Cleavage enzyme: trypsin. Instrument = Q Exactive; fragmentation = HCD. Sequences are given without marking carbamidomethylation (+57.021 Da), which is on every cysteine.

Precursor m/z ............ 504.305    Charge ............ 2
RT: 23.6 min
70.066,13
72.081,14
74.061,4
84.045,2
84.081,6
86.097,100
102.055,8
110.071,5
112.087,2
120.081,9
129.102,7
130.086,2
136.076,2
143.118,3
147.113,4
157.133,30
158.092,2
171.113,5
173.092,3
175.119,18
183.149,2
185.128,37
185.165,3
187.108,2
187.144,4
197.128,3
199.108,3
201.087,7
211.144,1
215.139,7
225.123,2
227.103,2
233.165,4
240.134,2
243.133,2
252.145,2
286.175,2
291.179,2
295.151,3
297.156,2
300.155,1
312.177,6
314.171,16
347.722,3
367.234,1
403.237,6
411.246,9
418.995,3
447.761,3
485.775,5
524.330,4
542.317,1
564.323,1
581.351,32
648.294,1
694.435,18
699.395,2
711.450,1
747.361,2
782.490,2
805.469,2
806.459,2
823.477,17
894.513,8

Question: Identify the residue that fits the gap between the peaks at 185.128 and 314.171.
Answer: A difference of 129.043 is observed; it matches glutamate (E), residue mass 129.043.

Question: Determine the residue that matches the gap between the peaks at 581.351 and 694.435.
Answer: The peaks are 113.084 apart, matching leucine or isoleucine (L/I) with residue mass 113.084.

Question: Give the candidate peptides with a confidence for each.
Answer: LAELGLVHR, 0.99

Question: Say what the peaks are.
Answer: 175.12 y1, 312.18 y2, 411.25 y3, 524.33 y4, 581.35 y5, 291.18 y5 2+, 694.44 y6, 347.72 y6 2+, 823.48 y7, 894.51 y8, 447.76 y8 2+, 185.13 b2, 314.17 b3, 158.09 y1-NH3, 295.15 y2-NH3, 564.32 y5-NH3, 805.47 y7-H2O, 403.24 y7-H2O 2+, 157.13 a2, 286.18 a3, 143.12 internal-LG-CO, 171.11 internal-LG, 173.09 internal-AE-CO, 201.09 internal-AE, 215.14 internal-EL-CO, 225.12 internal-EL-H2O, 243.13 internal-EL, 300.16 internal-ELG, 72.08 immonium V, 84.05 immonium E-H2O, 86.10 immonium L/I, 102.06 immonium E, 110.07 immonium H, 112.09 immonium R-NH3

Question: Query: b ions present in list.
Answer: b2 and b3.